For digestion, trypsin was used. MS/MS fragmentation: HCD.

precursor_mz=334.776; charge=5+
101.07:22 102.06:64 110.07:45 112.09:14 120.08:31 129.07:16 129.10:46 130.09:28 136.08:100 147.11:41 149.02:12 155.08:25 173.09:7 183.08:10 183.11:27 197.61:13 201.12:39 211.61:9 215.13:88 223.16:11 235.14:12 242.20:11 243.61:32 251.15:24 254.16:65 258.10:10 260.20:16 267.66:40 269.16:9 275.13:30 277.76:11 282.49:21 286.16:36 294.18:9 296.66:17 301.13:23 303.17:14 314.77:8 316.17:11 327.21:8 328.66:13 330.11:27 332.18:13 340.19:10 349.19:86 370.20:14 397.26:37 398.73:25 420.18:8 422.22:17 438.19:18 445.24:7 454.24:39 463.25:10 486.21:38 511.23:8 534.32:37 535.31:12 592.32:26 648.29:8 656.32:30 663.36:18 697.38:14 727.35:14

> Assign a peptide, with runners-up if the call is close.
1. EAM(ox)RIGAEVYHHLK (0.99)

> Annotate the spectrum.
101.07 = internal-GA-CO; 102.06 = a1+; 110.07 = imm H; 112.09 = imm R-NH3; 129.07 = internal-GA; 129.10 = y1-H2O+; 130.09 = y1-NH3+; 136.08 = imm Y; 147.11 = y1+; 173.09 = a2+; 183.08 = b2-H2O+; 223.16 = internal-HL-CO; 243.61 = b4-H2O++; 251.15 = internal-HL; 260.20 = y2+; 267.66 = y4++; 275.13 = internal-HH; 301.13 = internal-YH; 327.21 = internal-RIG; 328.66 = b6-H2O++; 330.11 = b3-H2O+; 349.19 = y5++; 397.26 = y3+; 398.73 = y6++; 438.19 = internal-YHH; 454.24 = y7-H2O++; 463.25 = y7++; 486.21 = b4-H2O+; 534.32 = y4+; 656.32 = b6-H2O+; 697.38 = y5+; 727.35 = b7-H2O+

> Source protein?
Beta-enolase (ENO3, P13929), residues 180 to 193.

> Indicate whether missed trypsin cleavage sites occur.
Yes: after R4 (1 in all).

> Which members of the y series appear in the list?
y1, y2, y3, y4, y5, y6 and y7.